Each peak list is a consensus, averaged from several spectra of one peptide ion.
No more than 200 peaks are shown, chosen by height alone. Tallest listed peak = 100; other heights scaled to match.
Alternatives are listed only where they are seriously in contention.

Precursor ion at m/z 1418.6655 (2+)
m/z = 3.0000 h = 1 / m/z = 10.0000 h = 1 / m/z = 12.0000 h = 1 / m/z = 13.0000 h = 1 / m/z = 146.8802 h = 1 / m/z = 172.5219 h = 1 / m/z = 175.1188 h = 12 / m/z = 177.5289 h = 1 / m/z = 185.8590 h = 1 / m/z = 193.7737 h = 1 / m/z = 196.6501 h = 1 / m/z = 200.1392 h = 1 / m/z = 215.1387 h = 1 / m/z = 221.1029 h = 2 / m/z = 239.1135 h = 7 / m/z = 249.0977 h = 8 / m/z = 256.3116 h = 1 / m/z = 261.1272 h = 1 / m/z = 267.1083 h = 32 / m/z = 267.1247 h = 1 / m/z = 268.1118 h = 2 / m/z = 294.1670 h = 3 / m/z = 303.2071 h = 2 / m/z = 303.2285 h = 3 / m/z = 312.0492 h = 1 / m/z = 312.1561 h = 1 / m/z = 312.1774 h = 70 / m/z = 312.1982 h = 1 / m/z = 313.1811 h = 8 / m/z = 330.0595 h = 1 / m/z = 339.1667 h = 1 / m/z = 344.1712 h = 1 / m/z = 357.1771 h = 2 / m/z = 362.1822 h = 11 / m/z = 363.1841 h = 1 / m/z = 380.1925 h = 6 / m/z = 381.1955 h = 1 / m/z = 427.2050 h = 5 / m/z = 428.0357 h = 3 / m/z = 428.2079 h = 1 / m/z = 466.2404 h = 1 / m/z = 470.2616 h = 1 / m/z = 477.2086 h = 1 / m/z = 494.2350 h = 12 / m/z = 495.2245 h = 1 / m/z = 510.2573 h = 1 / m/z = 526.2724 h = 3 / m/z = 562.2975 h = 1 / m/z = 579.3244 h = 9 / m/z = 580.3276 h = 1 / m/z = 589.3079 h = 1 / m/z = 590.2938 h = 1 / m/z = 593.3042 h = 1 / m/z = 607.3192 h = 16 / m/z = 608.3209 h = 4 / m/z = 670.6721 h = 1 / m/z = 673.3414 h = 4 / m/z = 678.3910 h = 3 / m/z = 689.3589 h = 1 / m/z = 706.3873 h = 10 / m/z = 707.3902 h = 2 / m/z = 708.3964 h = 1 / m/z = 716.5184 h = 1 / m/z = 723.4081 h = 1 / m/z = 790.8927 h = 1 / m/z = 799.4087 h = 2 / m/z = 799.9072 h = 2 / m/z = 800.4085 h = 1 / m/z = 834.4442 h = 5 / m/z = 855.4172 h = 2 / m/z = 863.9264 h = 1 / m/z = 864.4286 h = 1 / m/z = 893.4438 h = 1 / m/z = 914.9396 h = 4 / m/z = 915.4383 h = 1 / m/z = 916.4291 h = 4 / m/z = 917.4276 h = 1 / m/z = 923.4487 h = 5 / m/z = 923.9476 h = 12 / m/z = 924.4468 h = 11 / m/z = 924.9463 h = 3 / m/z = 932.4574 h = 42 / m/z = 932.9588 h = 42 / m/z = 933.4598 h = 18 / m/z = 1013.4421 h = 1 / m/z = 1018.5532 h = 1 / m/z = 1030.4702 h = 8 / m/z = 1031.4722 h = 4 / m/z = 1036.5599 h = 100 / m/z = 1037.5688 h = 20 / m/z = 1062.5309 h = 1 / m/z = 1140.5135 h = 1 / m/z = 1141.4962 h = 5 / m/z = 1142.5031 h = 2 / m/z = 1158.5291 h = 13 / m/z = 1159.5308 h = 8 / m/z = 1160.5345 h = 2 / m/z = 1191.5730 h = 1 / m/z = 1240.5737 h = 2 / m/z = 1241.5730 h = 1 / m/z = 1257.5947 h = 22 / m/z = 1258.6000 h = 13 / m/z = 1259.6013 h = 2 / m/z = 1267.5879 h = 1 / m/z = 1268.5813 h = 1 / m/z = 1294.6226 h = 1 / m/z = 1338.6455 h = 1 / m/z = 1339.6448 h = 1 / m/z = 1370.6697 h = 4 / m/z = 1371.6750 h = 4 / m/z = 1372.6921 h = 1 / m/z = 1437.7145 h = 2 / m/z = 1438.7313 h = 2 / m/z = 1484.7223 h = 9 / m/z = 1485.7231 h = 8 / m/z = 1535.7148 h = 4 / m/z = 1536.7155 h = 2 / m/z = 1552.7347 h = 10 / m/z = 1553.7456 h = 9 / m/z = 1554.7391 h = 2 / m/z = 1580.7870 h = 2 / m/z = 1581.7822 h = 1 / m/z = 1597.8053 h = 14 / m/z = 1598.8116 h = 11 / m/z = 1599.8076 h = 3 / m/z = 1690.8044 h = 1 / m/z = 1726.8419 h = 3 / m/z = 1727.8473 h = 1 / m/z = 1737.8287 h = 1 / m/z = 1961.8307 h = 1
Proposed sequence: ITNIC[+57.0215]YKH[+79.9663]ELNIVQNNEFVDHR, probability 0.99
Modified residues: carbamidomethylation on C5 and phosphorylation on H8
Formula: C120H187N36O40PS
Monoisotopic mass: 2835.3164 Da
Share of listed intensity explained: 37%
Protein match: Formyltetrahydrofolate deformylase (purU, P37051)
Order not shown by the fragments: I1-T2, N3-H8, N16-E17
Fragment annotation: 312.18 = y2, 1257.59 = y10, 1597.81 = y13, 1158.53 = y9, 1258.60 = y10 isotope, 175.12 = y1, 1598.81 = y13 isotope, 1484.72 = y12, 1485.72 = y12 isotope, 1159.53 = y9 isotope, 1030.47 = y8, 313.18 = y2 isotope, 1141.50 = y9-NH3, 427.21 = y3, 916.43 = y7, 673.34 = y5, 1031.47 = y8 isotope, 1370.67 = y11, 1371.68 = y11 isotope, 526.27 = y4, 294.17 = y2-H2O, 1599.81 = y13 2nd isotope, 1726.84 = y14, 1240.57 = y10-NH3, 1580.79 = y13-NH3, 855.42 = y14-NH3(2+), 357.18 = internal ELN, 1259.60 = y10 2nd isotope, 799.41 = y13(2+), 1160.53 = y9 2nd isotope, 1142.50 = y9-NH3 isotope, 799.91 = y13(2+) isotope, 917.43 = y7 isotope, 312.16 = b3-NH3, 863.93 = y14(2+), 800.41 = y13(2+) 2nd isotope, 1727.85 = y14 isotope, 1581.78 = y13-NH3 isotope, 1140.51 = y9-H2O, 864.43 = y14(2+) isotope, 1241.57 = y10-NH3 isotope, 1013.44 = y8-NH3, 1372.69 = y11 2nd isotope, 470.26 = internal ELNI, 790.89 = y13-NH3(2+), 339.17 = internal ELN-H2O, 428.21 = y3 isotope, 215.14 = b2

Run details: In terms of species, the sample is from Escherichia coli. Peptides were fragmented with HCD.